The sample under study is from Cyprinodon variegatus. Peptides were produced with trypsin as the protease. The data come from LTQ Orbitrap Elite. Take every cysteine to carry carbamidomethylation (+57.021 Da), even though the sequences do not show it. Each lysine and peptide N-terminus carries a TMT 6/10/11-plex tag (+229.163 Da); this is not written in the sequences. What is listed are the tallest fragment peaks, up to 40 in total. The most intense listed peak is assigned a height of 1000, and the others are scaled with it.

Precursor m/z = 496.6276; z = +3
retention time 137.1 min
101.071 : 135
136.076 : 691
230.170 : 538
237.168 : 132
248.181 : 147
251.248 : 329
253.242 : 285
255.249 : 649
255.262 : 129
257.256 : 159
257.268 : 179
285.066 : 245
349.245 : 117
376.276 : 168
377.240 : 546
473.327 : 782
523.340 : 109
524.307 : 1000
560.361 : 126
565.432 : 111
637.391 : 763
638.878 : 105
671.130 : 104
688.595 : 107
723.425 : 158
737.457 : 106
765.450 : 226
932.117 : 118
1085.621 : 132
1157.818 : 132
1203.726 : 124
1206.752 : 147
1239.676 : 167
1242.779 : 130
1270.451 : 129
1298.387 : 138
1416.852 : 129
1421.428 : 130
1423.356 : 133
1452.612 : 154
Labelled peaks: imm(Q) (101.071), imm(Y) (136.076), whole tag (230.170), y2(2+) (237.168), a1 (349.245), y1 (376.276), b1 (377.240), y2 (473.327), b2 (524.307), y3 (560.361), b3 (637.391), y4 (723.425), a4 (737.457), b4 (765.450)
Matches: {"FFLQYSPK": "99%"}
Calculated monoisotopic mass: 1486.8590 Da
Precursor mass error: +1.3 ppm
Matched intensity: 55%
Cleavages seen: 7 of 7
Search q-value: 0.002
Source protein: Dehydrogenase/reductase (SDR family) member 9 (A0A3Q2DN16)
Location: 307-314
Taxon: Cyprinodon variegatus
Order not shown by the fragments: none